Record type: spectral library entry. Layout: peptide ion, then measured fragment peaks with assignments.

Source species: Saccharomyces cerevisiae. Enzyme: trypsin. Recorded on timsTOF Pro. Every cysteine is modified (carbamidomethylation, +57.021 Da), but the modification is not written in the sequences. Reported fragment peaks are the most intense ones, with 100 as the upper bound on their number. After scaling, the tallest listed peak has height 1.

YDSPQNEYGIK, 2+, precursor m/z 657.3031
226.118:0.13
233.089:0.04
248.142:0.09
251.103:0.14 = a2
261.084:0.08 = b2-H2O
279.095:0.26 = b2
279.836:0.04
291.167:0.05
299.137:0.10
327.131:0.12
328.122:0.05
366.128:0.16 = b3
373.822:0.04
383.188:0.05
392.159:0.06
410.164:0.04
428.181:0.05
430.138:0.07
430.693:0.07
445.163:0.04
452.182:0.10
456.175:0.04
466.227:0.07 = y8-NH3²⁺
466.730:0.08 = y8-NH3²⁺ isotope
468.177:0.05
470.209:0.04
475.689:0.08
477.699:0.05
480.279:0.05 = y4
480.300:0.06
495.704:0.05
496.246:0.07
500.693:0.07
509.251:0.19 = y9-H2O²⁺
509.756:0.24 = y9-H2O²⁺ isotope
518.186:0.06
518.722:0.09
528.274:0.07
528.760:0.11
550.178:0.05
565.211:0.04
568.232:0.07
576.201:0.07
585.715:0.05
587.251:0.04
593.729:0.07
594.249:0.04
599.754:0.06
602.306:0.05
605.275:0.04
606.315:0.04
609.240:0.06
611.321:0.07
615.735:0.07
616.229:0.34
625.707:0.08
628.333:0.06
628.790:0.09
630.779:0.04
634.348:0.07
635.803:0.07
639.784:0.11
639.846:0.07
640.755:0.04
641.271:0.04
642.241:0.05
648.229:0.04
649.760:0.21
674.300:0.05
679.288:0.04
723.366:0.22 = y6
748.349:0.05
753.303:0.07
759.307:0.04
787.445:0.05
802.310:0.19
806.340:0.05
823.347:0.05
834.343:0.06
834.387:0.05 = y7-NH3
851.425:0.09 = y7
860.392:0.05
879.391:0.04
889.345:0.18
928.390:0.04
948.478:1.00 = y8
952.386:0.07
963.406:0.04
972.384:0.06
990.393:0.26
997.381:0.06 = b8
1035.505:0.77 = y9
1039.425:0.06
1056.508:0.04
1072.542:0.07
1150.541:0.09 = y10
1295.566:0.29
1312.490:0.14
1312.589:0.43
1313.585:0.43
Certainty: confident, 99%